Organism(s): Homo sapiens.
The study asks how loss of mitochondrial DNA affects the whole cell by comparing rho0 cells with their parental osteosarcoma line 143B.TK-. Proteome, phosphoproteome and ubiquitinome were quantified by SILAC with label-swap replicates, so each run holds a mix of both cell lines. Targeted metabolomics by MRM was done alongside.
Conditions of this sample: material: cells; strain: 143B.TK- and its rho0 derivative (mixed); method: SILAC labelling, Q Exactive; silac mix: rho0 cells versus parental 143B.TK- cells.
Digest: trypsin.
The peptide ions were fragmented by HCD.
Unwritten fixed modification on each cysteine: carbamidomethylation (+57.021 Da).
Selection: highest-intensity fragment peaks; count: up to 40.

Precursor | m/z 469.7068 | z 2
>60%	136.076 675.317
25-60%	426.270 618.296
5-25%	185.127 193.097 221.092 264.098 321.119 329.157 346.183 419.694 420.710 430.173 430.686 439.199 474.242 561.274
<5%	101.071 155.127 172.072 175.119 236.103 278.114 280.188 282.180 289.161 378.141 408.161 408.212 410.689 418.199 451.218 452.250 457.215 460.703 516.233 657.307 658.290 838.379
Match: [+43.0058]-GYGGSQGGGR (prob. 99%)
Modified residues: carbamylation on the N-terminus; Error: -1.2 ppm; Protein: TATA-binding protein-associated factor 2N (TAF15, Q92804); Protein positions: 176-185; Protein's organism: Homo sapiens; Measured neutral mass: 937.399 Da
Identified fragments:
y1 175.119
y3 289.161
y4 346.183
y5 474.242
y6 561.274
y7 618.296
y8 675.317
y9 838.379
y9(2+) 419.694
b2 264.098
b3 321.119
b4 378.141
y4-NH3 329.157
y5-NH3 457.215
y8-H2O 657.307
y8-NH3 658.290
y9-H2O(2+) 410.689
a2 236.103
prec-H2O(2+) 460.703
GGG internal 172.072
YG-CO internal 193.097
YG internal 221.092
YGG internal 278.114
Imm-Q 101.071
Imm-Y 136.076